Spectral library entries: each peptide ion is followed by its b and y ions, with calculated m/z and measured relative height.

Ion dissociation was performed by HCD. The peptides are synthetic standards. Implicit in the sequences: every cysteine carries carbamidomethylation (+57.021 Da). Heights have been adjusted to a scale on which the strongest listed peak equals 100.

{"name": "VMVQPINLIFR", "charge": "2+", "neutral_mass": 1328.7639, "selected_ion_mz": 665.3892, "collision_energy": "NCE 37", "mass_to_charge": [175.119,231.116,322.187,330.185,435.271,436.771,548.355,662.398,775.482,872.535,1000.594,1099.662,1230.703], "h": [14,49,6,6,5,2,3,12,5,100,16,17,2], "ion": ["y1","b2","y2","b3","y3","y7++","y4","y5","y6","y7","y8","y9","y10"]}

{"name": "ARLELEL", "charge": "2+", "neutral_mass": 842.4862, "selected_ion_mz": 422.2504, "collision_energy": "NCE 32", "mass_to_charge": [132.102,228.146,341.230,470.272,583.356,712.399], "h": [60,8,4,100,68,78], "ion": ["y1","b2","b3","b4","b5","b6"]}

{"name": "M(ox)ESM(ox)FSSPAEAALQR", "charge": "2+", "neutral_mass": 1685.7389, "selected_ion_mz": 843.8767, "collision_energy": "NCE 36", "mass_to_charge": [175.119,277.085,303.178,364.117,416.262,428.238,487.299,511.153,558.336,658.221,687.378,758.416,855.468,942.500,1029.532,1176.601,1323.636,1410.668], "h": [19,35,10,22,12,3,14,7,34,2,11,8,100,54,67,41,3,2], "ion": ["y1","b2","y2","b3","y3","y8++","y4","b4","y5","b5","y6","y7","y8","y9","y10","y11","y12","y13"]}

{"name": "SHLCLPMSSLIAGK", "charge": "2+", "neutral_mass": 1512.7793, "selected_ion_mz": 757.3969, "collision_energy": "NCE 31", "mass_to_charge": [147.113,204.134,225.098,275.171,338.182,388.255,498.213,611.297,675.404,708.350,713.881,839.390,903.497,1016.581,1126.538,1176.612,1239.622,1289.696], "h": [12,17,100,27,50,9,39,34,3,3,10,4,63,14,5,37,3,37], "ion": ["y1","y2","b2","y3","b3","y4","b4","b5","y7","b6","y13++","b7","y9","y10","b10","y11","b11","y12"]}

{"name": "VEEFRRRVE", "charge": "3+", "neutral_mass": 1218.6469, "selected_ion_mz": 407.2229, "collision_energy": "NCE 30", "mass_to_charge": [148.060,229.118,247.129,280.169,358.220,403.230,431.754,487.270,496.275,560.797], "h": [3,13,1,1,4,6,27,15,60,100], "ion": ["y1","b2","y2","y4++","y5++","y3","y6++","b7++","y7++","y8++"]}

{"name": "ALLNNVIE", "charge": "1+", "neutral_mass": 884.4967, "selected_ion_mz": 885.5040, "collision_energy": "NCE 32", "mass_to_charge": [148.060,185.128,261.145,298.213,360.213,412.255,474.256,526.298,625.367,738.451], "h": [1,46,20,35,2,25,3,62,100,7], "ion": ["y1","b2","y2","b3","y3","b4","y4","b5","b6","b7"]}

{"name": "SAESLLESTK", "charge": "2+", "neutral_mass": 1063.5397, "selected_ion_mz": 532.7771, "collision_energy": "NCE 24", "mass_to_charge": [147.113,159.076,248.160,288.119,335.193,375.151,453.743,464.235,488.235,489.261,577.319,601.319,690.403,730.362,777.435,906.478,977.515], "h": [3,68,3,26,21,10,13,35,8,5,55,5,27,2,87,100,4], "ion": ["y1","b2","y2","b3","y3","b4","y8++","y4","b5","y9++","y5","b6","y6","b7","y7","y8","y9"]}

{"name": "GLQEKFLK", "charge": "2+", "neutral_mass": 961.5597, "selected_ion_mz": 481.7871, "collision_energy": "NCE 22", "mass_to_charge": [147.113,171.113,260.197,299.171,396.734,407.265,408.734,428.214,453.276,535.360,556.309,664.403,703.377,792.461,816.461], "h": [57,53,13,23,100,20,1,15,24,26,8,56,17,81,47], "ion": ["y1","b2","y2","b3","y6++","y3","b7++","b4","y7++","y4","b5","y5","b6","y6","b7"]}

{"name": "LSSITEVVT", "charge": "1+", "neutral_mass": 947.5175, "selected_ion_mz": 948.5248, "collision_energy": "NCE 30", "mass_to_charge": [201.123,219.134,288.155,401.239,502.287,631.330,730.398,829.467], "h": [70,28,58,55,60,100,94,17], "ion": ["b2","y2","b3","b4","b5","b6","b7","b8"]}

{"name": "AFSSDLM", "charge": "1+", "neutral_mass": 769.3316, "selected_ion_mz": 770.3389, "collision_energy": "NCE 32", "mass_to_charge": [150.058,219.113,263.142,306.145,508.204,621.288], "h": [12,100,47,47,47,8], "ion": ["y1","b2","y2","b3","b5","b6"]}

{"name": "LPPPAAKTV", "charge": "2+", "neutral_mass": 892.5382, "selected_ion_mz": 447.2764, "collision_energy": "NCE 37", "mass_to_charge": [118.086,211.144,219.134,293.682,342.208,347.229,390.734,418.266,489.303,586.356,683.409], "h": [10,22,11,16,36,13,7,8,7,37,100], "ion": ["y1","b2","y2","y6++","y7++","y3","y8++","y4","y5","y6","y7"]}